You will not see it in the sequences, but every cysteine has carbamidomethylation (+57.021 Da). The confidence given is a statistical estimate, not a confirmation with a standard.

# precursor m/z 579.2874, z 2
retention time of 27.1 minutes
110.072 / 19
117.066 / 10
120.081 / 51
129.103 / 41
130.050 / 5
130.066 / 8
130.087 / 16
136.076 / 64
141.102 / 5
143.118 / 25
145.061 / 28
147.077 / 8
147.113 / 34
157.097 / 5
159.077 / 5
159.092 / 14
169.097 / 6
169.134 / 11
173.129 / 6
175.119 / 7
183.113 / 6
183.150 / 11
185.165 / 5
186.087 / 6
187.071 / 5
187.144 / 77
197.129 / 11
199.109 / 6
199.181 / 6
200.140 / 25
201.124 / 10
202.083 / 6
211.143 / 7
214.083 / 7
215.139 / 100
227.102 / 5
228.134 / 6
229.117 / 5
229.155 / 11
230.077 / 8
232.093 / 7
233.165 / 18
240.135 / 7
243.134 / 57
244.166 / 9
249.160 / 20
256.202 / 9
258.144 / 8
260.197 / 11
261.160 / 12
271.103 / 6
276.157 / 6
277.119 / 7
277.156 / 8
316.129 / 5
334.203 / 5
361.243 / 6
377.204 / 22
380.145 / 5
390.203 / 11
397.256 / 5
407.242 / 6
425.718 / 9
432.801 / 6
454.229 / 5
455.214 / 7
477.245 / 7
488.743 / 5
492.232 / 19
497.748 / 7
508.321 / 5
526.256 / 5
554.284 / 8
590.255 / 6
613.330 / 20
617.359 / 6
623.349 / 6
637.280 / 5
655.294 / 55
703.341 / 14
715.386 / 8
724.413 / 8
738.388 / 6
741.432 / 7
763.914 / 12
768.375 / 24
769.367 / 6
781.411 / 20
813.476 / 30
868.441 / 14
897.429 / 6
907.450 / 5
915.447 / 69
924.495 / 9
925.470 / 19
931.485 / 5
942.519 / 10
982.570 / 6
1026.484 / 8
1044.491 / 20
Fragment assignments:
- 215.14: a2
- 915.45: y7
- 136.08: imm(Y)
- 243.13: b2
- 655.29: y5
- 120.08: imm(F)
- 129.10: y1-H2O
- 147.11: y1
- 768.38: y6
- 377.20: y3
- 1044.49: y8
- 249.16: int(IY-CO)
- 492.23: y4
- 233.17: int(FI-CO)
- 130.09: y1-NH3
- 261.16: int(FI)
- 390.20: b3
- 258.14: y2-H2O
- 277.16: int(IY)
- 1026.48: y8-H2O
- 277.12: int(EF)
- 897.43: y7-H2O
- 276.16: y2
- 637.28: y5-H2O
- 380.15: int(YDT)
Assignment: IEFIYDTEK
Probability: 0.99
Alternatives: none in contention
Mods: none | Molecular formula: C54H80N10O18 | Monoisotopic mass: 1156.5652 Da | Error: -4.3 ppm | Matched intensity: 48% | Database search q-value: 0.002 | Protein match: Fatty acid synthase subunit alpha (FAS2, P19097) | Location: 749-757

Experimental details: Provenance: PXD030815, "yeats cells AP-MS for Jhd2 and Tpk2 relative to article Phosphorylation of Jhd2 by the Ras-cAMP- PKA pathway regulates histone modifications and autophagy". The analysed material came from Saccharomyces cerevisiae. The sample: material: affinity-purified protein complexes from cell lysate; medium: YPD rich medium; time: grown to OD600 1.0; extract: anti-FLAG or IgG bead affinity purification, on-bead trypsin digest. Proteolysis was carried out with trypsin. The spectra come from Q Exactive HF, and fragmentation was by HCD.